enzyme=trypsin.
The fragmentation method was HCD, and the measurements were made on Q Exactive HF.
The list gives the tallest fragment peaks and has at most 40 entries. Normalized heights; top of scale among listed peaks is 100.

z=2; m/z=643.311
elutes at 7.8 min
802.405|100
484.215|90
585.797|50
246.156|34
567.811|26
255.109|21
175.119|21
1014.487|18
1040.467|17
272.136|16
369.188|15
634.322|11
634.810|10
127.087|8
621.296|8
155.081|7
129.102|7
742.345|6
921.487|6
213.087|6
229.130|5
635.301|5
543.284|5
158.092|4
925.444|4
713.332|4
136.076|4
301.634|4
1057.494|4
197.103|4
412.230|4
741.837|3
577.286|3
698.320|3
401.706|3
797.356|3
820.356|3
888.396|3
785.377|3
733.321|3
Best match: DRPDPATTGEAR
Reliability: very strong
Elemental formula: C51H84N18O21 | Calculated mass: 1284.6058 Da | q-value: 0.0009
Assignments: y1 +R = 175.119, y2 +A = 246.156, y6 = 634.322, y8 +PA = 802.405, y8++ = 401.706, y10 +PD = 1014.487, y11++ +R = 585.797, b2 +DR = 272.136, b3 +P = 369.188, b4 +D = 484.215, b10 = 1040.467, y1-NH3 = 158.092, y2-NH3 = 229.130, y8-NH3 = 785.377, y11-NH3++ = 577.286, b2-NH3 = 255.109, int(PD) = 213.087